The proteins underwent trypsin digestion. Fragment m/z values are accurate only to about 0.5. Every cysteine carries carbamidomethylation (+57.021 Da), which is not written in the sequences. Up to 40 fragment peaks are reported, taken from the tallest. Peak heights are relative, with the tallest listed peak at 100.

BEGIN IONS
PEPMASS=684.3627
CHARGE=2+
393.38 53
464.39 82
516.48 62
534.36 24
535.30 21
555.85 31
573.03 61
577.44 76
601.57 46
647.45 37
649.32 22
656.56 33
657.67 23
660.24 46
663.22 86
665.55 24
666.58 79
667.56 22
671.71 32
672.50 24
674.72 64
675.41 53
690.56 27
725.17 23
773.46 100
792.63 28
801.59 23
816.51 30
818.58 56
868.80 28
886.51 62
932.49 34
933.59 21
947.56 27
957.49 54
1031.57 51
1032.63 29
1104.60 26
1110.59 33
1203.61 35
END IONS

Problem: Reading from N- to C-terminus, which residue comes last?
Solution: It is lysine (K).

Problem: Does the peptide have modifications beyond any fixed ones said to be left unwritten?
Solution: No modifications to list.

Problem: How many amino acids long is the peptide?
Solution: The peptide is 11 residues long.

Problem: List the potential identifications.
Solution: EQYEQILAFVK
Confidence: very strong, 99%
Close rivals: nothing close

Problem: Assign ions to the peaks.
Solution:
- y3, 393.38
- y4, 464.39
- y9^2, 555.85
- y5, 577.44
- precursor-H2O^2, 675.41
- y6, 690.56
- y7-NH3, 801.59
- y7, 818.58
- b7-H2O, 886.51
- y8, 947.56
- b8-H2O, 957.49
- b9-H2O, 1104.60
- y9, 1110.59

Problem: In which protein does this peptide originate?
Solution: protein-synthesizing GTPase (CGI_10008815, K1PCS4), residues 203 to 213.

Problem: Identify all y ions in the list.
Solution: y3, y4, y5, y6, y7, y8 and y9.